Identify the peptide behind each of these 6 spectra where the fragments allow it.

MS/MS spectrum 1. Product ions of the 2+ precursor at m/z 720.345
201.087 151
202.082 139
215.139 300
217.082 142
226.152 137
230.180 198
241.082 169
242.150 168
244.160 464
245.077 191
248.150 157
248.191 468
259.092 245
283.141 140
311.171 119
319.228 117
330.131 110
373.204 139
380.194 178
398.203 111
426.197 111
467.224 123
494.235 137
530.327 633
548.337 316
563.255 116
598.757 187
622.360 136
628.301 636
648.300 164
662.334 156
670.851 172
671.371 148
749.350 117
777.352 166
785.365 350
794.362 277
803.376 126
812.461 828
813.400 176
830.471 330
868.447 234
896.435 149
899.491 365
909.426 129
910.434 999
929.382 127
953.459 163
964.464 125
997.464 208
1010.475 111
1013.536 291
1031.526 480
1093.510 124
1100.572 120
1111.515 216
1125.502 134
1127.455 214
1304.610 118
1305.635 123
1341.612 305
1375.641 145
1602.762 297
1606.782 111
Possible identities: {"LGASNSPGQPNS(ph)VK(+4)": "confident, 99%"}
Calculated monoisotopic mass: 1438.6755 Da
Intensity explained: 36%
Taxon: Homo sapiens
Order not shown by the fragments: L1-A3, P7-Q9, P10-K14
Annotation: y5 (628.301) | y8 (910.434) | y9 (997.464) | y10 (1111.515) | b3 (242.150) | y3-H3PO4 (319.228) | y5-H3PO4 (530.327) | y8-H3PO4 (812.461) | y9-H3PO4 (899.491) | y10-H3PO4 (1013.536) | y11-H3PO4 (1100.572) | b4-H2O (311.171) | b5-NH3 (426.197) | PGQ internal (283.141) | PGQP internal (380.194) | PGQPN internal (494.235)

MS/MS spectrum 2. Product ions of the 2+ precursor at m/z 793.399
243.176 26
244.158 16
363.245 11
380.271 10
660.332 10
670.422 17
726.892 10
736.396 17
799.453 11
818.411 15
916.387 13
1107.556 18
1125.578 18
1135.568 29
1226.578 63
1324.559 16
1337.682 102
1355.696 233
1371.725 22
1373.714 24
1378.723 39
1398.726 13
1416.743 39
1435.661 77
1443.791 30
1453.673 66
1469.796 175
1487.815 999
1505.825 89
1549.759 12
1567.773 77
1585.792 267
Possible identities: {"VTR(+6)S(ph)QEELR(+6)EDK(+4)": "fairly confident, 90%"}
Calculated monoisotopic mass: 1584.7849 Da
Intensity explained: 20%
Taxon: Homo sapiens
Order not shown by the fragments: V1-R3, S4-E6, L8-D11
Annotation: y6 (799.453) | b3 (363.245) | b7 (916.387) | b11 (1435.661) | y9-H3PO4 (1125.578) | b7-H3PO4 (818.411) | b11-H3PO4 (1337.682) | precursor (1585.792)

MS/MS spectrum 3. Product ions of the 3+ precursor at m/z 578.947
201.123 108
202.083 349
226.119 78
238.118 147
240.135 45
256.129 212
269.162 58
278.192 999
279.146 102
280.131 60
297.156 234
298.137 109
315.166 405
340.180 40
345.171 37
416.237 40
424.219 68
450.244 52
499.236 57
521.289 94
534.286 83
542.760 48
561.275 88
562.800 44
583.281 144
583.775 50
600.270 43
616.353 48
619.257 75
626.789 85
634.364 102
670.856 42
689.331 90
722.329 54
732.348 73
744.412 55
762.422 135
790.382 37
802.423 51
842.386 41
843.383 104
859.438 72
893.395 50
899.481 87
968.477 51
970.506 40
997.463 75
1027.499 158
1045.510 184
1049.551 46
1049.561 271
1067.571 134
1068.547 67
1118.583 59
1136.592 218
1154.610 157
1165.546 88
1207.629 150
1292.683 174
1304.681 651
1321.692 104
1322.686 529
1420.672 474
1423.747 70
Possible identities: {"NSLPASPAHQLSSS(ph)PR(+6)": "leaning, 75%", "NSLPASPAHQLSS(ph)SPR(+6)": "doubtful, 10%", "NSLPASPAHQLS(ph)SSPR(+6)": "doubtful, 10%"}
Too few site-determining ions to place the modification firmly.
Taxon: Homo sapiens
Annotation, assuming the first: y2 (278.192) | y5 (619.257) | y6 (732.348) | y8 (997.463) | y8^2+ (499.236) | y10 (1165.546) | y10^2+ (583.281) | y11^2+ (626.789) | y13 (1420.672) | b2 (202.083) | b3 (315.166) | y6-H3PO4 (634.364) | y7-H3PO4 (762.422) | y7-H2O (842.386) | y7-NH3 (843.383) | y8-H3PO4 (899.481) | y8-H3PO4^2+ (450.244) | y9-H3PO4 (970.506) | y10-H3PO4 (1067.571) | y10-H3PO4^2+ (534.286) | y11-H3PO4 (1154.610) | y13-H3PO4 (1322.686) | b3-H2O (297.156) | b3-NH3 (298.137) | SL internal (201.123) | PAS-H2O internal (238.118) | PAS internal (256.129) | PASPA internal (424.219)

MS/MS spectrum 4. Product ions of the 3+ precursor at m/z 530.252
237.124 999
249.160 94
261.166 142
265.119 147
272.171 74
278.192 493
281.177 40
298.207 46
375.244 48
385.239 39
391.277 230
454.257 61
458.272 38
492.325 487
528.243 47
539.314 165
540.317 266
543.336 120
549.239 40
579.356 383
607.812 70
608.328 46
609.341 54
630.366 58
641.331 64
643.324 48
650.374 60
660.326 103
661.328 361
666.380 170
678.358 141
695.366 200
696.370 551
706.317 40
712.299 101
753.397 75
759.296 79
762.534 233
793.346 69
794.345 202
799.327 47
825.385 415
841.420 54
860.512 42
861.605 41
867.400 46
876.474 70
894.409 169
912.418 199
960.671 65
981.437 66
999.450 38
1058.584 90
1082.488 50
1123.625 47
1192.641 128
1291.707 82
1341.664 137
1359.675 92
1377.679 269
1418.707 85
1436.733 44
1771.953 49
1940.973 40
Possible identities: {"LYR(+6)SDS(ph)DSSTLPR(+6)": "fairly confident, 95%"}
Calculated monoisotopic mass: 1587.7333 Da
Intensity explained: 32%
Taxon: Homo sapiens
Order not shown by the fragments: L1-D5, S6-S8, P12-R13
Annotation: y2 (278.192) | y3 (391.277) | y4 (492.325) | y5 (579.356) | b5 (641.331) | y2-NH3 (261.166) | y5-H2O^2+ (281.177) | y11-H3PO4^2+ (607.812) | y12-H3PO4 (1377.679) | b7-H3PO4 (825.385) | b8-H3PO4 (912.418) | b9-H3PO4 (999.450) | a2 (249.160)

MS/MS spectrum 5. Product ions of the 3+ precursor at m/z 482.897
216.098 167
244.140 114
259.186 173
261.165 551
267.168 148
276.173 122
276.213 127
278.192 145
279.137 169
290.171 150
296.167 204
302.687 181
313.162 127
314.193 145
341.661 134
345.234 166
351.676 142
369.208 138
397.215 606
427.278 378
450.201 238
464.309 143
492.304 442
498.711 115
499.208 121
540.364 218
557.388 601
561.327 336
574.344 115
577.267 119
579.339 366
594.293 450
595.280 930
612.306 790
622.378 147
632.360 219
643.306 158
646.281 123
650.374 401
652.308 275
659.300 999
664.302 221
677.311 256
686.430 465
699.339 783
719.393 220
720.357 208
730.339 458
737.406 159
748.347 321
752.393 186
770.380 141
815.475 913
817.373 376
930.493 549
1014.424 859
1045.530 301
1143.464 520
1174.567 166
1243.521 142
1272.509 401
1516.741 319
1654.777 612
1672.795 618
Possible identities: {"LR(+6)S(ph)FSASQSTDR(+6)": "confident, 99%"}
Calculated monoisotopic mass: 1445.6703 Da
Intensity explained: 44%
Taxon: Homo sapiens
Order not shown by the fragments: L1-R2, S3-S5, Q8-S9, D11-R12
Annotation: y2 (296.167) | y3 (397.215) | y5 (612.306) | y6 (699.339) | y7 (770.380) | b2 (276.213) | b5 (677.311) | b6 (748.347) | y2-NH3 (279.137) | y5-H2O (594.293) | y5-NH3 (595.280) | y6-NH3^2+ (341.661) | b2-NH3 (259.186) | b3-H3PO4 (345.234) | b4-H3PO4 (492.304) | b5-H3PO4 (579.339) | b5-H2O (659.300) | b5-H3PO4^2+ (290.171) | b6-H3PO4 (650.374) | b6-H2O (730.339) | b7-H3PO4 (737.406) | b7-H2O (817.373) | b7-H3PO4^2+ (369.208) | a6 (720.357) | SQ internal (216.098)

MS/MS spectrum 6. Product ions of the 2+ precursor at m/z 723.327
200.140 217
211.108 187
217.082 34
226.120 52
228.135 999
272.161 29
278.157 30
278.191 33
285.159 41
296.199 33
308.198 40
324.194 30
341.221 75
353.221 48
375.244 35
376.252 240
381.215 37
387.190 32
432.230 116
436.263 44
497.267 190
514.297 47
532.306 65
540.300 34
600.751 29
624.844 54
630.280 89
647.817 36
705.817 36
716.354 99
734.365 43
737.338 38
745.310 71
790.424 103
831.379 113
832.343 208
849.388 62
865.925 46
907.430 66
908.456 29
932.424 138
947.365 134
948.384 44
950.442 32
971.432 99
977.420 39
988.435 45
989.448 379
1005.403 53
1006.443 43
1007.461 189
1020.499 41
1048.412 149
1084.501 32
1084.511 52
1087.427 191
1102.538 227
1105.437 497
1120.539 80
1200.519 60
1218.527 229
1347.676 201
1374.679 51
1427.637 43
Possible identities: {"LNLGTDSDSS(ph)PQK(+4)": "leaning, 80%", "LNLGTDSDS(ph)SPQK(+4)": "doubtful, 15%"}
Too few site-determining ions to place the modification firmly.
Taxon: Homo sapiens
Annotation, assuming the first: y3 (376.252) | y5 (630.280) | y6 (745.310) | y7 (832.343) | y8 (947.365) | y9 (1048.412) | y10 (1105.437) | y11 (1218.527) | b2 (228.135) | b3 (341.221) | y5-H3PO4 (532.306) | y7-H3PO4 (734.365) | y8-H3PO4 (849.388) | y9-H3PO4 (950.442) | y10-H3PO4 (1007.461) | y10-H2O (1087.427) | y11-H3PO4 (1120.539) | y11-H2O (1200.519) | y11-H2O^2+ (600.751) | b2-NH3 (211.108) | b3-NH3 (324.194) | b4-NH3 (381.215) | a2 (200.140) | TD internal (217.082) | PQ internal (226.120) | LGT internal (272.161) | NLG internal (285.159) | LGTD internal (387.190)

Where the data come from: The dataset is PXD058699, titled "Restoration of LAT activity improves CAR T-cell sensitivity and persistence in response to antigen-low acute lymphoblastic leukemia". Organism: Homo sapiens. Digested with trypsin. Instrument | Q Exactive HF-X. Charge deconvolution was applied to those fragments whose charge was readable.